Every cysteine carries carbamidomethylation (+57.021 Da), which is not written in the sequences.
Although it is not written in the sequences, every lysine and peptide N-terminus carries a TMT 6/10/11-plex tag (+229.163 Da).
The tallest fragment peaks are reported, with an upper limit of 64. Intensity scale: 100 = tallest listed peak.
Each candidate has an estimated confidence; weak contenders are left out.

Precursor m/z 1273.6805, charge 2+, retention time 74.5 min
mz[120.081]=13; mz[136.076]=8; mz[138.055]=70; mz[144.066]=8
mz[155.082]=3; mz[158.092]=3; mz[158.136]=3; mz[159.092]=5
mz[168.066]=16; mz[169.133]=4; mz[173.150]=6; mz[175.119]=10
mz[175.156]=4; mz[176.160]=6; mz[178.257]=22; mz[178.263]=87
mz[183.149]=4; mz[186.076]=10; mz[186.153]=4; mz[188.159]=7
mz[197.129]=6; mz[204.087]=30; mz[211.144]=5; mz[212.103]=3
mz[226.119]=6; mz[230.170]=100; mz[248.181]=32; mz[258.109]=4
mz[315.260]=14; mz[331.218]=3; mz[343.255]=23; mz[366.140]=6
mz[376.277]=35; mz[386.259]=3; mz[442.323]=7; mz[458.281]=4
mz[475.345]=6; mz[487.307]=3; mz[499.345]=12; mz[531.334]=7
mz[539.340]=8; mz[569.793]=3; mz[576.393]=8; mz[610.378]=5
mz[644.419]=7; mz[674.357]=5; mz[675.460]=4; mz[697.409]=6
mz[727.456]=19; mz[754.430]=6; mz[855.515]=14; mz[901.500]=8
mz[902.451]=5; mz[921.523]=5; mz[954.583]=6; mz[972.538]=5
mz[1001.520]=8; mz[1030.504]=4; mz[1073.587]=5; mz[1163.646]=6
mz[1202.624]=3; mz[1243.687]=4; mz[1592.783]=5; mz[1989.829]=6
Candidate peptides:
#1 IVGLDQVTGMTETAFGSAYK, almost certain
Calculated mass: 2545.3504 Da; Error: -1.5 ppm; Matched intensity: 40%; Bonds covered: 16 of 19; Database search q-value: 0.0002; Source protein: Myosin-10 (Myh10, A0A8C2MF92); Residues: 656-675; Protein's organism: Cricetulus griseus; Neutral mass: 2545.346 Da
Annotated peaks: cleaved tag 230.170, y1+ 376.277, b1+ 343.255, b5+ 727.456, b6+ 855.515, a1+ 315.260, imm(F) 120.081, b3+ 499.345, imm(Y) 136.076, y2+ 539.340, y6+ 901.500, b2+ 442.323, y5+ 754.430, b7+ 954.583, y4+ 697.409, y3+ 610.378, y13+ 1592.783, y7+ 972.538, y8+ 1073.587, b10+ 1243.687, y9+ 1202.624

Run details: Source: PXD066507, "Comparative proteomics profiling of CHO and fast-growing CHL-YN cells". Species of origin: Cricetulus griseus. Sample conditions: tmt channels: CHO-K1-IgG cells, CHL-YN-IgG cells, lung tissue (triplicates); fraction: 12. Protein digestion was performed with trypsin. Mass spectrometer Orbitrap Fusion Lumos, fragmentation HCD.